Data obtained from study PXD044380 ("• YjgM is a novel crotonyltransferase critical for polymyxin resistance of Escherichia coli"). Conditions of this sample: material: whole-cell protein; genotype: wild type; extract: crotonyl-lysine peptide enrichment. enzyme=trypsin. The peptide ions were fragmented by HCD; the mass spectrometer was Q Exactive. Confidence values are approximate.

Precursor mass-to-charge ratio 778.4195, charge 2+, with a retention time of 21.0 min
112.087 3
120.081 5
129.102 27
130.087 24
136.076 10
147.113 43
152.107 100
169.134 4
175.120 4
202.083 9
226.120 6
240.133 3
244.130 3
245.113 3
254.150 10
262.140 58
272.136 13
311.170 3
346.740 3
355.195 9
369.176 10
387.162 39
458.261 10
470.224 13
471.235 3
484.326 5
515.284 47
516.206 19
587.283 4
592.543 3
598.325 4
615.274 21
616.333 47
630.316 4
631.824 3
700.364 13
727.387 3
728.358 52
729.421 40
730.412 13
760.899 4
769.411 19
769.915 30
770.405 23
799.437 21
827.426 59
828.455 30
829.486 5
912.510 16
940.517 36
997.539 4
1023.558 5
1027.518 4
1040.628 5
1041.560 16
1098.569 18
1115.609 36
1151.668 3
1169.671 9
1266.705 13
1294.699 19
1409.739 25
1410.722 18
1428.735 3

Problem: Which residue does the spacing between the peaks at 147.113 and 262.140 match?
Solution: A gap of 115.027 fits aspartate (D), residue mass 115.027.

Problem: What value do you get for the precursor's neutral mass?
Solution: The m/z less the proton mass (1.00728), all multiplied by 2, is 1554.824 Da.

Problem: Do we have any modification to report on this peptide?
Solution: Yes. To be listed: crotonylation on K11.

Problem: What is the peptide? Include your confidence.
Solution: RDDEVIVLTGK[+68.0262]DK (99%)

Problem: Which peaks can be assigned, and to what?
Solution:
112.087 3 immonium R-NH3
120.081 5 n/a
129.102 27 y1-H2O
130.087 24 y1-NH3
136.076 10 n/a
147.113 43 y1
152.107 100 n/a
169.134 4 n/a
175.120 4 n/a
202.083 9 n/a
226.120 6 n/a
240.133 3 n/a
244.130 3 y2-H2O
245.113 3 y2-NH3
254.150 10 int. GK[+68.0262]
262.140 58 y2
272.136 13 b2
311.170 3 n/a
346.740 3 n/a
355.195 9 int. TGK[+68.0262]
369.176 10 int. GK[+68.0262]D
387.162 39 b3
458.261 10 y3
470.224 13 int. TGK[+68.0262]D
471.235 3 n/a
484.326 5 n/a
515.284 47 y4
516.206 19 b4
587.283 4 a5
592.543 3 n/a
598.325 4 y5-H2O
615.274 21 b5
616.333 47 y5
630.316 4 n/a
631.824 3 n/a
700.364 13 y12++
727.387 3 n/a
728.358 52 b6
729.421 40 y6
730.412 13 n/a
760.899 4 n/a
769.411 19 p-H2O++
769.915 30 p-NH3++
770.405 23 n/a
799.437 21 a7
827.426 59 b7
828.455 30 n/a
829.486 5 n/a
912.510 16 a8
940.517 36 b8
997.539 4 n/a
1023.558 5 b9-H2O
1027.518 4 n/a
1040.628 5 y9
1041.560 16 b9
1098.569 18 b10
1115.609 36 n/a
1151.668 3 y10-H2O
1169.671 9 y10
1266.705 13 y11-H2O
1294.699 19 b11
1409.739 25 b12
1410.722 18 n/a
1428.735 3 n/a

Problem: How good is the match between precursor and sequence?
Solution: Taking 778.4199 as the calculated m/z, the error equals -0.6 ppm.

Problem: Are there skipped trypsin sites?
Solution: Number missed: 1, directly after R1.

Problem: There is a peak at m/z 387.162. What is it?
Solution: The ion b3 accounts for m/z 387.162: the first 3 residues (RDD), charge 1+.